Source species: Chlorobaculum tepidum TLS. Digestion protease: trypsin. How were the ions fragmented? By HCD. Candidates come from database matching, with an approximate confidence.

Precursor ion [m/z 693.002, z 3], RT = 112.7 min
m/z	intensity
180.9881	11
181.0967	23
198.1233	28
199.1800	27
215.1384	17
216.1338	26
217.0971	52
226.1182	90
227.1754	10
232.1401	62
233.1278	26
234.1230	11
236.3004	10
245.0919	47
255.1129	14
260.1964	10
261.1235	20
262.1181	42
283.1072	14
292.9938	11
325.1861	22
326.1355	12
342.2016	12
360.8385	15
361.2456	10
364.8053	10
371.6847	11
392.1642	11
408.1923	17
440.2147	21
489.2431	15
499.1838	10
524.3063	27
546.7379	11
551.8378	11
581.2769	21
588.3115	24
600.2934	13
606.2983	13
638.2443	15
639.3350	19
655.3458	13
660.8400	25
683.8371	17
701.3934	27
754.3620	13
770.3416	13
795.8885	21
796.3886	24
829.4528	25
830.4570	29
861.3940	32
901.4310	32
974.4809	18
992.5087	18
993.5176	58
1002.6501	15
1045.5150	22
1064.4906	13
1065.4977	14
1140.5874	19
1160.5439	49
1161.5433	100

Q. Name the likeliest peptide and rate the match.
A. FNPQVDSKPYFDDYTIK 99%

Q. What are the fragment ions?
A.
y2	260.1964
y3	361.2456
y4	524.3063
y5	639.3350
y6	754.3620
y7	901.4310
y8	1064.4906
y9	1161.5433
y9++	581.2769
y13++	795.8885
b2	262.1181
b2-NH3	245.0919
b7-H2O	770.3416
a2	234.1230
int. PQV	325.1861
int. PYF	408.1923
int. PQVD	440.2147
int. PYFDD	638.2443
int. PQVDSK	655.3458
y13++ isotope	796.3886
y8 isotope	1065.4977
Apparently also in the isolation window: LLDALNSNQWGR (2+), giving b2 227.1754, y2 232.1401, b3 342.2016, y7 861.3940, y8 974.4809, y9 1045.5150, y10 1160.5439